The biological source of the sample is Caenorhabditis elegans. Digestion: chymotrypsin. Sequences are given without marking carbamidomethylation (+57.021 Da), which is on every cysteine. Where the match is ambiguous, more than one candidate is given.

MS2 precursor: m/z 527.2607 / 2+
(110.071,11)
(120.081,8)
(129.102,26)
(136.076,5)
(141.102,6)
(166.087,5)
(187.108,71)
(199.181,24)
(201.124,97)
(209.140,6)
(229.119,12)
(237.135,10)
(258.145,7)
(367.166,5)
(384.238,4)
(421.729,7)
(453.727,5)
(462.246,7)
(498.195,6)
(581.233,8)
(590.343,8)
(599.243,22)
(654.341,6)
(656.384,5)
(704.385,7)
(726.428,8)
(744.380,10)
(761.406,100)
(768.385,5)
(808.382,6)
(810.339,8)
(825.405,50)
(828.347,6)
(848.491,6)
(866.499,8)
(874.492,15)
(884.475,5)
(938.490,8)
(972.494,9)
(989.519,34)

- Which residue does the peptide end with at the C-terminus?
  Residue: phenylalanine (F).

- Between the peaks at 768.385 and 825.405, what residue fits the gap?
  The gap amounts to 57.020; the matching residue is glycine (G) at residue mass 57.021.

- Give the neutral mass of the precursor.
  The m/z less the proton mass (1.00728), all multiplied by 2, is 1052.507 Da.

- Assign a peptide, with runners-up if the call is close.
  DIGNKRM(ox)GF (99%)

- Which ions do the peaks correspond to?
  imm(F) = 120.08; y1 = 166.09; a2 = 201.12; b2 = 229.12; a3 = 258.15; y4-CH4SO = 462.25; y5-CH4SO = 590.34; y5 = 654.34; y6-CH4SO = 704.39; y7-CH4SO = 761.41; y6 = 768.39; y7-NH3 = 808.38; y7 = 825.41; y8-CH4SO = 874.49; y8 = 938.49